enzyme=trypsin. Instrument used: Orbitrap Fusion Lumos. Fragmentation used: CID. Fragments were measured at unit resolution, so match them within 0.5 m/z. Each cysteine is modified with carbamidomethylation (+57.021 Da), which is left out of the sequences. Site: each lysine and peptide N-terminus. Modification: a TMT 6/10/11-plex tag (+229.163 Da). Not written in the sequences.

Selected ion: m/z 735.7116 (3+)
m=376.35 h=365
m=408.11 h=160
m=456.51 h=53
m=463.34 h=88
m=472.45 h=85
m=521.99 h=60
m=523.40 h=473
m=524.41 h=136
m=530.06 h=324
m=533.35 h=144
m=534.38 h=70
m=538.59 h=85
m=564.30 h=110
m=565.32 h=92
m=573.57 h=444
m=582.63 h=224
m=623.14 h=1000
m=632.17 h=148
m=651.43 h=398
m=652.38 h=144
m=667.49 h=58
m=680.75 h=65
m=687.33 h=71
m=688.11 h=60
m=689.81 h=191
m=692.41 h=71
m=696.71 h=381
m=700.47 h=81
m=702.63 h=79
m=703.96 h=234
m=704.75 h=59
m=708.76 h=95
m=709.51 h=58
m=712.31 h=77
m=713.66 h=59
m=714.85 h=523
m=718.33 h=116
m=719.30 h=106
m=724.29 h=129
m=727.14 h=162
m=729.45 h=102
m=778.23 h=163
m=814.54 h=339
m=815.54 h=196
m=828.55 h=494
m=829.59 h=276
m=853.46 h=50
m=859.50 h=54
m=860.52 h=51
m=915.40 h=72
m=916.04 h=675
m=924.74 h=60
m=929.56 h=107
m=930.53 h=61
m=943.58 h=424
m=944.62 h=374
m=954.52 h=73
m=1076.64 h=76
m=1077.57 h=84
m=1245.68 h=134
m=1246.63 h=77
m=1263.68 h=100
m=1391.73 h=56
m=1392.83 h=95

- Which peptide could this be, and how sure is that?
  SSEPVVTM(ox)SVEYQM(ox)K
P(correct): 0.99

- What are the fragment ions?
  - y1 +K, 376.35
- y2 +M(ox), 523.40
- y3 +Q, 651.43
- y4 +Y, 814.54
- y5 +E, 943.58
- y5(2+), 472.45
- y6(2+) +V, 521.99
- y9(2+) +TM(ox)S, 689.81
- b3 +SSE, 533.35
- b5 +PV, 729.45
- b6 +V, 828.55
- b7 +T, 929.56
- b8 +M(ox), 1076.64
- b9(2+) +S, 582.63
- b10(2+) +V, 632.17
- b11 +E, 1391.73
- b11(2+), 696.71
- b12(2+) +Y, 778.23
- b14(2+) +QM(ox), 915.40
- b7-H2O(2+), 456.51
- b8-H2O(2+), 530.06
- b9-H2O(2+), 573.57
- b10-H2O(2+), 623.14
- b11-H2O(2+), 687.33
- y2 iso1, 524.41
- y3 iso1, 652.38
- y4 iso1, 815.54
- b6 iso1, 829.59
- b7 iso1, 930.53

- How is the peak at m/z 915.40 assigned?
  The annotation at m/z 915.40 is b14(2+), which stands for the first 14 residues (SSEPVVTMSVEYQM), charge 2+.